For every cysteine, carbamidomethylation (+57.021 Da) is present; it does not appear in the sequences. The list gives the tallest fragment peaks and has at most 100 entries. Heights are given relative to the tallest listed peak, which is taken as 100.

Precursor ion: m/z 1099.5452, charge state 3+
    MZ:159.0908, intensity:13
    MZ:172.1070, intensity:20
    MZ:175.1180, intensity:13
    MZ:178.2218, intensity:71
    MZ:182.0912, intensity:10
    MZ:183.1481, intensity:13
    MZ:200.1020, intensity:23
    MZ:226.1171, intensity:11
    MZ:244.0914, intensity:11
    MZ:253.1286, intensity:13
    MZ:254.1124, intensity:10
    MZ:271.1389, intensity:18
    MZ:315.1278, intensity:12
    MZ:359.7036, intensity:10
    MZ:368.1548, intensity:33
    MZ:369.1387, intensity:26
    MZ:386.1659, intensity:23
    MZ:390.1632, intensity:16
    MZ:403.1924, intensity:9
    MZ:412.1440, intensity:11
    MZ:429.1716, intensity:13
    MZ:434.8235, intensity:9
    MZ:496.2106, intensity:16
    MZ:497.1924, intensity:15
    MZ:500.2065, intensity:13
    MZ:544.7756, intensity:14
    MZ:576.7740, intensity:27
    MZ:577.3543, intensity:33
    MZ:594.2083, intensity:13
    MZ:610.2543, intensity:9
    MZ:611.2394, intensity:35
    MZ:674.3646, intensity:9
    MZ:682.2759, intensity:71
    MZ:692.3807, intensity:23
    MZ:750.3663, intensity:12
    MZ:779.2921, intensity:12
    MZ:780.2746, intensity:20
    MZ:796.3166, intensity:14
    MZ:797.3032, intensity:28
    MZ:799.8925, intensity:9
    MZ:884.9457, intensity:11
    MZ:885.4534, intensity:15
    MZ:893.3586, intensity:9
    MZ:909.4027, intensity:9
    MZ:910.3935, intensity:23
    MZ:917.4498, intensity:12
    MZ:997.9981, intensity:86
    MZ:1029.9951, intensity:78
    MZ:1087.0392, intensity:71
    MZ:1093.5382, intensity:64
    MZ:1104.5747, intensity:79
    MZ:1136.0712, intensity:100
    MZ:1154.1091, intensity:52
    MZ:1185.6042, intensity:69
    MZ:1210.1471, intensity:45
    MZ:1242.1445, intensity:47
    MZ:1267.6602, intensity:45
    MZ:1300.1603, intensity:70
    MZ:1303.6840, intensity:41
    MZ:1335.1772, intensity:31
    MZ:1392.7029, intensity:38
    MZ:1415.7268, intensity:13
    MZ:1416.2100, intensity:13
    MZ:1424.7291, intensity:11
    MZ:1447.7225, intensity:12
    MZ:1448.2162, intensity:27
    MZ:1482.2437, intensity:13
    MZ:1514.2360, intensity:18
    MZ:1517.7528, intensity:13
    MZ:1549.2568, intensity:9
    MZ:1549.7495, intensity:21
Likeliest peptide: QAADQNADLVVLPEYAVFTVPTM[+15.9949]DDRFVR
P(correct): 0.99
Modifications: oxidation on M23 | Molecular formula: C146H226N38O47S | Monoisotopic mass: 3295.6183 Da | Mass error: -1.4 ppm | Explained intensity: 60% | Bonds covered: 14 of 28 | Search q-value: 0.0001 | Taxon: Mycolicibacterium smegmatis | Neutral mass: 3295.614 Da | Order not shown by the fragments: Q1-A2, Q5-N6, A7-D8, V11-L12, P13-A16, F18-V20, P21-D24, R26-V28
Peak labels: 172.1070 -> a_2; 175.1180 -> y_1; 182.0912 -> b_2-H2O; 200.1020 -> b_2; 244.0914 -> internal DQ; 253.1286 -> b_3-H2O; 254.1124 -> b_3-NH3; 271.1389 -> b_3; 315.1278 -> internal ADQ; 368.1548 -> b_4-H2O; 369.1387 -> b_4-NH3; 386.1659 -> b_4; 390.1632 -> internal PEY; 429.1716 -> internal ADQN; 496.2106 -> b_5-H2O; 497.1924 -> b_5-NH3; 544.7756 -> y_9-CH4SO 2+; 576.7740 -> y_9 2+; 577.3543 -> y_4; 610.2543 -> b_6-H2O; 611.2394 -> b_6-NH3; 674.3646 -> y_5-H2O; 682.2759 -> b_7-NH3; 692.3807 -> y_5; 750.3663 -> y_12 2+; 796.3166 -> b_8-H2O; 797.3032 -> b_8-NH3; 799.8925 -> y_13 2+; 909.4027 -> b_9-H2O; 910.3935 -> b_9-NH3; 997.9981 -> y_17-CH4SO 2+; 1029.9951 -> y_17 2+; 1093.5382 -> p-H2O 3+; 1136.0712 -> y_19 2+; 1185.6042 -> y_20 2+; 1210.1471 -> y_21-CH4SO 2+; 1242.1445 -> y_21 2+; 1335.1772 -> y_23 2+; 1549.2568 -> y_27 2+; 1549.7495 -> y_27 2+ iso1

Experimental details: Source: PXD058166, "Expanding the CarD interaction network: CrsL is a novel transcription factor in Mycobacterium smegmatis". The sample analysed here came from Mycolicibacterium smegmatis. Recorded for this sample: material: cells; genotype: ApeB-FLAG; treatment: anhydrotetracycline induction; dose: 10 ng/mL anhydrotetracycline; time: stationary phase (24 h); medium: Middlebrook 7H9 with 0.2% glycerol and 0.05% Tween 80; extract: anti-FLAG immunoprecipitation eluate. The proteins were cleaved with trypsin. Spectra from Orbitrap Fusion Lumos, fragmentation method HCD.